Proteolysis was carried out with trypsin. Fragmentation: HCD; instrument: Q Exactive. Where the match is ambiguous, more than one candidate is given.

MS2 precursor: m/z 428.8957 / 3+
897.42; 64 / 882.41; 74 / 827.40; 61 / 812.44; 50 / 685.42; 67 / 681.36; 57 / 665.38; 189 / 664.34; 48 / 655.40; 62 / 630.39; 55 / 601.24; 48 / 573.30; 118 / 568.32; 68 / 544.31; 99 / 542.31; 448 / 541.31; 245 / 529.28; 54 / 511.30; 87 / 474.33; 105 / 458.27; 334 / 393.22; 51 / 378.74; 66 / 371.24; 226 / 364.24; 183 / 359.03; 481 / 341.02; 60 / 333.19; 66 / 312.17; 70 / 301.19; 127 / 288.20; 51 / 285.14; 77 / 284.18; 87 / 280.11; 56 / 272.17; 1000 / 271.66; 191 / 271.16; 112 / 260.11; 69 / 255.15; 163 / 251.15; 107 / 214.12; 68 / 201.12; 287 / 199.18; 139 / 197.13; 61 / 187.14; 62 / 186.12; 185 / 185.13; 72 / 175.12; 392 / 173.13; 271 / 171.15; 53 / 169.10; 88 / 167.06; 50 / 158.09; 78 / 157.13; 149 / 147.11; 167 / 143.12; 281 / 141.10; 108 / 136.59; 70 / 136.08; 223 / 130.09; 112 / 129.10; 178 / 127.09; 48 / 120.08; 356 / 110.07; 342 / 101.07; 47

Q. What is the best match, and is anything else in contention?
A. LLHFSNDSVPR (prob. 0.99)

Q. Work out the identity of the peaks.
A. 110.07 = immonium H; 120.08 = immonium F; 136.59 = y2^2+; 158.09 = y1-17; 175.12 = y1; 186.12 = y3^2+; 197.13 = internal VP; 199.18 = a2; 251.15 = internal LH; 255.15 = y2-17; 272.17 = y2; 285.14 = internal HF; 364.24 = b3; 371.24 = y3; 458.27 = y4; 511.30 = b4; 573.30 = y5; 827.40 = b7; 897.42 = b8-17

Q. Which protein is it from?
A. Phosphoinositide 3-kinase regulatory subunit 4 (PIK3R4, Q99570, Homo sapiens), residues 422 to 432 (shared; other genes: 33).